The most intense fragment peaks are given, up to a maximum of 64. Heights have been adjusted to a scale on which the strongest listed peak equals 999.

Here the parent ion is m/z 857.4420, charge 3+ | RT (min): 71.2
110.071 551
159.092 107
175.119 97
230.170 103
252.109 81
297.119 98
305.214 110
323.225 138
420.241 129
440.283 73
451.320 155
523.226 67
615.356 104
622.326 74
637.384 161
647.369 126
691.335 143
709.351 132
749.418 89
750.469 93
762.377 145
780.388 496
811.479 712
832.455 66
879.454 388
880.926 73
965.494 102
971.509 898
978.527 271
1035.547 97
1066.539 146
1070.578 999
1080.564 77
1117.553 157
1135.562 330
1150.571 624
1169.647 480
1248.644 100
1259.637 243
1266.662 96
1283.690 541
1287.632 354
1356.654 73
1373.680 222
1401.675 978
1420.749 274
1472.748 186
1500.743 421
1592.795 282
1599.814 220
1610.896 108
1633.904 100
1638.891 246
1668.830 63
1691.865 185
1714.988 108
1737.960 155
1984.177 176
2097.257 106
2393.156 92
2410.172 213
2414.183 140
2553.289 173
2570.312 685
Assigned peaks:
| m/z | ion |
|---|---|
| 175.119 | y1 |
| 615.356 | y6 |
| 811.479 | y8 |
| 971.509 | y9 |
| 1070.578 | y10 |
| 1169.647 | y11 |
| 1283.690 | y12 |
| 1420.749 | y13 |
| 1592.795 | y15 |
| 1691.865 | y16 |
| 420.241 | b1 |
| 709.351 | b4 |
| 780.388 | b5 |
| 879.454 | b6 |
| 978.527 | b7 |
| 1035.547 | b8 |
| 1150.571 | b9 |
| 1287.632 | b10 |
| 1401.675 | b11 |
| 1500.743 | b12 |
| 1599.814 | b13 |
| 1266.662 | y12-NH3 |
| 691.335 | b4-H2O |
| 762.377 | b5-H2O |
| 1259.637 | a10 |
| 1373.680 | a11 |
| 1472.748 | a12 |
| 2570.312 | precursor |
| 252.109 | int HN |
| 110.071 | imm. H |
| 305.214 | tag ion |
Putative peptide: [TMTpro]-DAMSAVVGDHNVVC[Carbamidomethyl]PVAQLAGR
P(correct): 0.99
Mods: a TMTpro tag on the N-terminus and carbamidomethylation on C14 | Chemical formula: C102[13C]7H181N31[15N]2O34S2 | Monoisotopic mass: 2569.3066 Da | Share of listed intensity explained: 73% | Source protein: Acetylcholinesterase (Ache, P37136) | Species: Rattus norvegicus | Stretches of unproven order: A2-S4, P15-V16, A17-G21

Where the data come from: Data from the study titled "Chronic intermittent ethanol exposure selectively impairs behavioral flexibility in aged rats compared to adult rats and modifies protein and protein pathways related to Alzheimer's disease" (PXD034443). The origin of the sample is Rattus norvegicus. Experimental condition: material: hippocampus; time: aged (70 weeks old at start); tmt mix: ethanol gavage and water gavage rats; fraction: 2. Digestion of the proteins employed trypsin. Spectrometer: Q Exactive HF.